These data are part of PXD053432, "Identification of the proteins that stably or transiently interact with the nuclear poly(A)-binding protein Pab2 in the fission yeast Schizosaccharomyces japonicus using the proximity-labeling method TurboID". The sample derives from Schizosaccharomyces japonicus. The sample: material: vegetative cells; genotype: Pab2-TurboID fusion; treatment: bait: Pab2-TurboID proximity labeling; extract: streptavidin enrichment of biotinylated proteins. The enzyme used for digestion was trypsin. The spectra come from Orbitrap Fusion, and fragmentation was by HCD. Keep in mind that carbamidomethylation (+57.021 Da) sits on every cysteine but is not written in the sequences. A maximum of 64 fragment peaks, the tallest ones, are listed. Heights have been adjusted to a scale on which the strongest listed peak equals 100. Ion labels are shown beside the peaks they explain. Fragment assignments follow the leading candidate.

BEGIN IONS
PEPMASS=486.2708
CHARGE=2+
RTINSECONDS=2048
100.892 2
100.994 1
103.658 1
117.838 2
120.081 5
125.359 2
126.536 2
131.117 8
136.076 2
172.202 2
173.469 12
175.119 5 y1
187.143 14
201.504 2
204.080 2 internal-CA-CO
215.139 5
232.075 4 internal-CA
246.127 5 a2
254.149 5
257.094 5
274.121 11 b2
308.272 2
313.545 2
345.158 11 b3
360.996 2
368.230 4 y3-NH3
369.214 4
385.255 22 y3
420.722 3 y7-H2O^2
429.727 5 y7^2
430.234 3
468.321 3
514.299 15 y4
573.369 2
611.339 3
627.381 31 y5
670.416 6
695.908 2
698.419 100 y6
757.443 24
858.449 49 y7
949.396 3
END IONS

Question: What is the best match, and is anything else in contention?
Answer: ICALEPLR - firm, 99%

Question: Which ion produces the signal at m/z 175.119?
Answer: The signal at m/z 175.119 is annotated y1: the last residue (R), charge 1+.

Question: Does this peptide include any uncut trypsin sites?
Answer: None were missed.

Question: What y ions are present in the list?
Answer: y1, y3, y4, y5, y6 and y7.

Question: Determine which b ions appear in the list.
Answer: b2 and b3.